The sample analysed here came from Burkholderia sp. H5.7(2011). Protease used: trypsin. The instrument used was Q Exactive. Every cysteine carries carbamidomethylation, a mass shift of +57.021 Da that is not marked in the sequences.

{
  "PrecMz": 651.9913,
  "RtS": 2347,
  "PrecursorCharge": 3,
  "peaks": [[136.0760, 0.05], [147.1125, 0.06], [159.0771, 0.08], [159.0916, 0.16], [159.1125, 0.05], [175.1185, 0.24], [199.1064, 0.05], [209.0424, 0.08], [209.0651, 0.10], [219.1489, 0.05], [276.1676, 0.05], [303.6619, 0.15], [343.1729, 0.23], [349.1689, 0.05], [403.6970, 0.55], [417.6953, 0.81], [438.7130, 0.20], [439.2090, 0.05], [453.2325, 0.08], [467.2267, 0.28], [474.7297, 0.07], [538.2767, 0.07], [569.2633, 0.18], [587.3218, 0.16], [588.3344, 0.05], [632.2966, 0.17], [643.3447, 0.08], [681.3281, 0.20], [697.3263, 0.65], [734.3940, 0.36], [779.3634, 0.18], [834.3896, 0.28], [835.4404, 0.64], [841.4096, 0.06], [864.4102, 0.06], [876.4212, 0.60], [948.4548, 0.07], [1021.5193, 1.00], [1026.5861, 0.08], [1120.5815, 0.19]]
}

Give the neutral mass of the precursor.
Take the m/z, subtract 1.00728, multiply what remains by 3, and you get 1952.952 Da.

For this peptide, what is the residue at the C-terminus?
The residue is arginine (R).

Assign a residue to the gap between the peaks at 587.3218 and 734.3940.
The two peaks differ by 147.0722; this matches phenylalanine (F), residue mass 147.0684.

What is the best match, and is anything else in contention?
ARDPEQHVWTFGQQVR, 99%

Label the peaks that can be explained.
- immonium W, 159.0916
- y1, 175.1185
- b3, 343.1729
- b6²⁺, 349.1689
- b7²⁺, 417.6953
- b8²⁺, 467.2267
- b5, 569.2633
- y5, 587.3218
- b6, 697.3263
- y6, 734.3940
- b7, 834.3896
- y7, 835.4404
- y8, 1021.5193
- y9, 1120.5815

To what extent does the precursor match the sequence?
Theoretical m/z 651.9941; mass error -4.3 ppm.

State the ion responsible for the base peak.
Peak m/z 1021.5193 -> y8: the last 8 residues (WTFGQQVR), charge 1+.